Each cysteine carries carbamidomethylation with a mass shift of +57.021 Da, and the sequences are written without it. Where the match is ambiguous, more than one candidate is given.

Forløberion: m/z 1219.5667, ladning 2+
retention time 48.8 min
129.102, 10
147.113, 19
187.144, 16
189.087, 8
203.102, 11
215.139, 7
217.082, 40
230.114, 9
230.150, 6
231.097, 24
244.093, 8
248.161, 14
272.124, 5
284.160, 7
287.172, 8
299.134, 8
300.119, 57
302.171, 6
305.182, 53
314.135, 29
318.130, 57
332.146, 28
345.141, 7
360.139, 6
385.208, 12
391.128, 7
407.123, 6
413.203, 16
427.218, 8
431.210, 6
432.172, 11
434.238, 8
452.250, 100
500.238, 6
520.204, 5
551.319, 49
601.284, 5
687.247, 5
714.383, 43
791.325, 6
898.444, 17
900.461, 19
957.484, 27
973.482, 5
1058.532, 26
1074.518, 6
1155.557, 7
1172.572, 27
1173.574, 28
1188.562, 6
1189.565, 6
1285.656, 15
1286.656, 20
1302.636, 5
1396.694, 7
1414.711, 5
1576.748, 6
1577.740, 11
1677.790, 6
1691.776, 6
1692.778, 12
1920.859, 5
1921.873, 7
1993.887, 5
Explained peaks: [(147.113, "y1 +K"), (248.161, "y2 +T"), (305.182, "y3 +G"), (452.250, "y4 +F"), (551.319, "y5 +V"), (714.383, "y6 +Y"), (900.461, "y7 +W"), (957.484, "y8 +G"), (1058.532, "y9 +T"), (1172.572, "y10 +N"), (1285.656, "y11 +L"), (1576.748, "y13 +M[Dioxidation]Q"), (1691.776, "y14 +D"), (217.082, "b2 +SE"), (318.130, "b3 +T"), (431.210, "b4 +I"), (129.102, "y1-H2O"), (230.150, "y2-H2O"), (287.172, "y3-H2O"), (434.238, "y4-H2O"), (1155.557, "y10-NH3"), (1396.694, "y12-NH3"), (300.119, "b3-H2O"), (413.203, "b4-H2O"), (500.238, "b5-H2O"), (601.284, "b6-H2O"), (189.087, "a2"), (187.144, "internal TI-CO"), (203.102, "internal ET-CO"), (215.139, "internal TI"), (230.114, "internal TQ"), (231.097, "internal ET"), (244.093, "internal QD"), (284.160, "internal TIS-H2O"), (302.171, "internal TIS"), (345.141, "internal TQD"), (407.123, "internal QDM[Dioxidation]"), (432.172, "internal STQD"), (520.204, "internal DM[Dioxidation]QL"), (1173.574, "y10 13C"), (1286.656, "y11 13C"), (1577.740, "y13 13C"), (1692.778, "y14 13C")]
Assignment: SETISTQDM[Dioxidation]QLNTGWYVFGTK (90%)
PTMs: dioxidation on M9 | Theoretical neutral mass: 2437.1108 Da | Precursor neutral mass: 2437.119 Da | Residues the ladder does not order: S1-E2, S5-Q7, M9-Q10

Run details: Organism: Prevotella intermedia ATCC 25611 = DSM 20706. The sample: strain: ATCC 25611. The proteins underwent trypsin digestion. Instrument of acquisition: Orbitrap Fusion Lumos.